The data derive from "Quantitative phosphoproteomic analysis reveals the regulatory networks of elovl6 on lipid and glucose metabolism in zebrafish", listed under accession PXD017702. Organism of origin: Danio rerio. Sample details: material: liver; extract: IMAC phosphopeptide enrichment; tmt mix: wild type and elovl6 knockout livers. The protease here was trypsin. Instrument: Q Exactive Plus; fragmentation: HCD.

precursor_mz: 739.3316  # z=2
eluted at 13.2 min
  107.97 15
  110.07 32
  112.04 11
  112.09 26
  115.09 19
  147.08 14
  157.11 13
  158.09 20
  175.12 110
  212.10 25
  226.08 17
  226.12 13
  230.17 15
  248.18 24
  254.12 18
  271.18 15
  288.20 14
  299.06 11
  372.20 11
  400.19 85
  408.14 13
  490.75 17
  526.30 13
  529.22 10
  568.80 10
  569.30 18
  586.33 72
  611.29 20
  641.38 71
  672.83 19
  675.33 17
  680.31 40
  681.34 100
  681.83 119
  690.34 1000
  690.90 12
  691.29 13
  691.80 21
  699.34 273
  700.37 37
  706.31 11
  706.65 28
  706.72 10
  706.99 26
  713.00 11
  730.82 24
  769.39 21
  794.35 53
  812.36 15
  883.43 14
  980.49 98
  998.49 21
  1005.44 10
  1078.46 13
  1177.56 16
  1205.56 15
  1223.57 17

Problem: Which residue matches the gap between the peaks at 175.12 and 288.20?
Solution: The two peaks differ by 113.08; this matches leucine or isoleucine (L/I), residue mass 113.08.

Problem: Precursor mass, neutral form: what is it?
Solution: Taking the proton mass 1.00728 off the m/z and then multiplying by 2 gives 1476.649 Da.

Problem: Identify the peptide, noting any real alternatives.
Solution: [+42.0106]-SNRPNS[+79.9663]NPGGSLR (99%)

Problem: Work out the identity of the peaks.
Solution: 112.09 is immonium R-17; 157.11 is y1-18; 158.09 is y1-17; 175.12 is y1; 212.10 is internal PN; 226.08 is b2-18; 271.18 is y2-17; 288.20 is y2; 372.20 is a3; 400.19 is b3; 490.75 is y10-98(2+); 568.80 is y11-98(2+); 569.30 is y6-17; 586.33 is y6; 611.29 is b5; 680.31 is b6-98; 690.34 is p-98(2+); 700.37 is y7; 769.39 is y8-98; 794.35 is b7-98; 883.43 is y9-98; 980.49 is y10-98; 1005.44 is b10-98; 1078.46 is y10; 1205.56 is b12-98

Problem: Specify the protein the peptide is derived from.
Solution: E3 ubiquitin-protein ligase TRIP12 (trip12, F1RCR6), residues 2 to 14.

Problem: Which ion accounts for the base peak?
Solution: m/z 690.34 is due to p-98(2+), that is, the whole peptide after loss of phosphoric acid.

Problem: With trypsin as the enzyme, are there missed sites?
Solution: No.